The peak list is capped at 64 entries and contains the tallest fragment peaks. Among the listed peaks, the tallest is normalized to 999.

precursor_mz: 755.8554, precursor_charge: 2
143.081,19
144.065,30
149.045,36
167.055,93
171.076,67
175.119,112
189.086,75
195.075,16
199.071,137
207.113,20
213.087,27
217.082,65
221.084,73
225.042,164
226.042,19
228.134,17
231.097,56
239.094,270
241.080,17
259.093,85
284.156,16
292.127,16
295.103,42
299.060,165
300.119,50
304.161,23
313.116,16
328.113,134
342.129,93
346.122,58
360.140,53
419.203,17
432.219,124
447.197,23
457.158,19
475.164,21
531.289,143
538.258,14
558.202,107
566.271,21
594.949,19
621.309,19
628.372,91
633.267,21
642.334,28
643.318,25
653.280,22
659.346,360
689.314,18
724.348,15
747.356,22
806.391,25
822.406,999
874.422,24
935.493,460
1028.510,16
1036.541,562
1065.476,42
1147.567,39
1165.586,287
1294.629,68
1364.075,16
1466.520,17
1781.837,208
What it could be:
1. DTEQ(+0.98)TLYQVQER: 0.99
Mods: deamidation on Q4
Molecular formula: C63H99N17O26
Backbone bonds with an ion: 10 of 11
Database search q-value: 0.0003
Protein match: Laminin subunit beta-2 (LAMB2, P55268)
Neutral mass: 1509.696 Da
Stretches of unproven order: D1-T2
Fragment ions:
y1 175.119
y2 304.161
y3 432.219
y4 531.289
y5 659.346
y6 822.406
y7 935.493
y8 1036.541
y9 1165.586
y10 1294.629
b2 217.082
b3 346.122
b4 475.164
y9-H2O 1147.567
b2-H2O 199.071
b3-H2O 328.113
b4-H2O 457.158
b5-H2O 558.202
a2 189.086
internal TE-H2O 213.087
internal QV 228.134
internal TE 231.097
internal EQ(+0.98)-H2O 241.080
internal EQ(+0.98) 259.093
internal YQ 292.127
internal TEQ(+0.98)-H2O 342.129
internal TEQ(+0.98) 360.140

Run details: organism=Homo sapiens. Experimental condition: material: kidney glomeruli (laser-microdissected, FFPE biopsy); clinical group: membranous nephropathy. The protease used was trypsin. Mass spectrometer used: Q Exactive.